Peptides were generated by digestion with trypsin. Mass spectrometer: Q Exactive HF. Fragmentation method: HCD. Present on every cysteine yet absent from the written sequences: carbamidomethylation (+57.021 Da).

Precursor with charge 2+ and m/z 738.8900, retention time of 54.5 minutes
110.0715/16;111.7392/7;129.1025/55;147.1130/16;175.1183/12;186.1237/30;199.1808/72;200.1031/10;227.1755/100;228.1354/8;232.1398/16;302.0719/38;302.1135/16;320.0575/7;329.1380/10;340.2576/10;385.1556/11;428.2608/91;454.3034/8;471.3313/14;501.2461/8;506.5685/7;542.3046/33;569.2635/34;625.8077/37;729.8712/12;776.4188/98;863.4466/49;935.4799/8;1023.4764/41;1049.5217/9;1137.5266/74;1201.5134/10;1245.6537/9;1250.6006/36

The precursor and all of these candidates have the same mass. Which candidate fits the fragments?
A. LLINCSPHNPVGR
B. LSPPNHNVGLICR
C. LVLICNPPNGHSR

A, that is, LLINCSPHNPVGR. Per candidate, the matched b and y ions number 17 for A, 1 for B and 1 for C.

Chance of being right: 99%
Assignments:
110.0715 H immonium
175.1183 y1
199.1808 a2
227.1755 b2
228.1354 internal-IN
232.1398 y2
340.2576 b3
428.2608 y4
454.3034 b4
501.2461 internal-LINC
542.3046 y5
569.2635 y10(2+)
625.8077 y11(2+)
776.4188 y7
863.4466 y8
935.4799 b8
1023.4764 y9
1049.5217 b9
1137.5266 y10
1245.6537 b11
1250.6006 y11